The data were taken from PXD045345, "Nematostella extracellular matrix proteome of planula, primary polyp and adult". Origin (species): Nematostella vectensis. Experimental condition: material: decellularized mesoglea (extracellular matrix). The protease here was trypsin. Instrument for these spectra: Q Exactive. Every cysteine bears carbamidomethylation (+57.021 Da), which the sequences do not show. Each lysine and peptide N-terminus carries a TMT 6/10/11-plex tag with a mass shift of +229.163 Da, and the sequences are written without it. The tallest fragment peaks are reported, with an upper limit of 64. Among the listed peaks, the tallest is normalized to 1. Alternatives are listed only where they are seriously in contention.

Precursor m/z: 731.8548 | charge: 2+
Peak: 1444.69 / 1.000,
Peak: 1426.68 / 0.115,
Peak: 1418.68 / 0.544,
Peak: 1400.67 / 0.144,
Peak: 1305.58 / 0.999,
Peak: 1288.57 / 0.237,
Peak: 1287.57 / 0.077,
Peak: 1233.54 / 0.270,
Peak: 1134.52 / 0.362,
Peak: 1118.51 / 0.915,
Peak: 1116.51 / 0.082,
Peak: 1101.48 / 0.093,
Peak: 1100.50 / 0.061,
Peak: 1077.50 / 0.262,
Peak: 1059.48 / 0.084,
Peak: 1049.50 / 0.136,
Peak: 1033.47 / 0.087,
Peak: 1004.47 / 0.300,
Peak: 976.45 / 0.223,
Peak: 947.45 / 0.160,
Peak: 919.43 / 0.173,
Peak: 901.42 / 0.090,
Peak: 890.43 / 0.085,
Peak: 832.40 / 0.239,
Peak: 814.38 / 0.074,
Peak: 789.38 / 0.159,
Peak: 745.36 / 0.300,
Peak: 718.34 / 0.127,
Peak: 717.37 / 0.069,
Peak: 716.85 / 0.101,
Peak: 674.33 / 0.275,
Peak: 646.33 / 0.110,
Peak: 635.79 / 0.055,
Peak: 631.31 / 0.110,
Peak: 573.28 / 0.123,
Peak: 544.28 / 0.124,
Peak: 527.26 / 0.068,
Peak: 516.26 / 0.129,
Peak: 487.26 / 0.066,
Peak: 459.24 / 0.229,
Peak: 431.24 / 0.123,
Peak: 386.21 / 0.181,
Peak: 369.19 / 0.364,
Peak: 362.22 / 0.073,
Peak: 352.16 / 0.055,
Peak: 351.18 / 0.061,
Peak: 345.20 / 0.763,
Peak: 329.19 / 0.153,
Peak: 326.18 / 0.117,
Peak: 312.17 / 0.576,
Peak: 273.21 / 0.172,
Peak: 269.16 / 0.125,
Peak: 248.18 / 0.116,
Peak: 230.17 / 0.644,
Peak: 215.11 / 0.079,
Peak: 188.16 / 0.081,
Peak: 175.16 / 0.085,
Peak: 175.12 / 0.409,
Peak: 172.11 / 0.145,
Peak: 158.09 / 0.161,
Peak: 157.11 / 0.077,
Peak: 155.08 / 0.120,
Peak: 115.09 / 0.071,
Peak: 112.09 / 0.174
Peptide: DNGGTASSGTGPGR, very strong, 99%
Mods: only the fixed ones
Formula: C54[13C]4H96N19[15N]O24
Calculated monoisotopic mass: 1461.7011 Da
Precursor error: -4.1 ppm
Share of listed intensity explained: 66%
Backbone bonds with an ion: 12 of 13
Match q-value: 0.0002
Fragment annotation: 112.09 = imm(R-NH3), 155.08 = internal GP, 157.11 = y1-H2O+, 158.09 = y1-NH3+, 175.12 = y1+, 215.11 = y2-NH3+, 230.17 = whole tag, 312.17 = y3-NH3+, 329.19 = y3+, 345.20 = b1+, 369.19 = y4-NH3+, 386.21 = y4+, 431.24 = a2+, 459.24 = b2+, 487.26 = y5+, 516.26 = b3+, 527.26 = y6-NH3+, 544.28 = y6+, 573.28 = b4+, 631.31 = y7+, 646.33 = a5+, 674.33 = b5+, 717.37 = a6+, 718.34 = y8+, 745.36 = b6+, 789.38 = y9+, 814.38 = b7-H2O+, 832.40 = b7+, 890.43 = y10+, 901.42 = b8-H2O+, 919.43 = b8+, 947.45 = y11+, 976.45 = b9+, 1004.47 = y12+, 1049.50 = a10+, 1059.48 = b10-H2O+, 1077.50 = b10+, 1100.50 = y13-H2O+, 1101.48 = y13-NH3+, 1116.51 = b11-H2O+, 1118.51 = y13+, 1134.52 = b11+